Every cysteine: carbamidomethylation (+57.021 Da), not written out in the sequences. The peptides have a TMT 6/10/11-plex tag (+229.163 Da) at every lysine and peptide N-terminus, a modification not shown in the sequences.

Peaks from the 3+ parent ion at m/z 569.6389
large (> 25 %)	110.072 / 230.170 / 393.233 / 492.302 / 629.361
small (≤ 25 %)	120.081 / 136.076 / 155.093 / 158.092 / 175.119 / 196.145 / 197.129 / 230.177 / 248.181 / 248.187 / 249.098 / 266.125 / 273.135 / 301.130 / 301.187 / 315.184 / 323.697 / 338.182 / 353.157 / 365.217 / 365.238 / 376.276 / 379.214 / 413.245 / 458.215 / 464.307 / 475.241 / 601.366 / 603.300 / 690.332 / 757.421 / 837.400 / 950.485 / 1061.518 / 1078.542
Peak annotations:
175.119: y1+ +R
338.182: y2+ +Y
475.241: y3+ +H
603.300: y4+ +Q
690.332: y5+ +S
837.400: y6+ +F
950.485: y7+ +L
1078.542: y8+ +Q
393.233: b1+ +Y
492.302: b2+ +V
629.361: b3+ +H
315.184: b3++
757.421: b4+ +Q
379.214: b4++
158.092: y1-NH3+
458.215: y3-NH3+
1061.518: y8-NH3+
365.238: a1+
464.307: a2+
601.366: a3+
266.125: internal-HQ
273.135: internal-HY-CO
301.130: internal-HY
353.157: internal-SQH
110.072: immonium H
120.081: immonium F
136.076: immonium Y
230.170: tag ion
Match: YVHQLFSQHYR
How sure: very high
Elemental formula: C77[13C]4H116N21[15N]O19 | Precursor error: +3.3 ppm | Bond coverage: 10 of 10 | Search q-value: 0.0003 | From protein: Ras-related protein Rab-32 (RAB32, Q13637) | Taxon: Homo sapiens | Order taken from the database: none

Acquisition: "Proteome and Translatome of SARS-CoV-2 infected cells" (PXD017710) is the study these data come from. Sample: Homo sapiens. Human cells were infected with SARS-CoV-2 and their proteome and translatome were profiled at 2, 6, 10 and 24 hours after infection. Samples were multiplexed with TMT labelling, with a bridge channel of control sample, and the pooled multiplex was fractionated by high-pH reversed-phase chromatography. Conditions of this sample: run type: fraction series; material: cells; fraction: 8. The protease used was trypsin. Mass spectrometer Q Exactive HF, fragmentation HCD.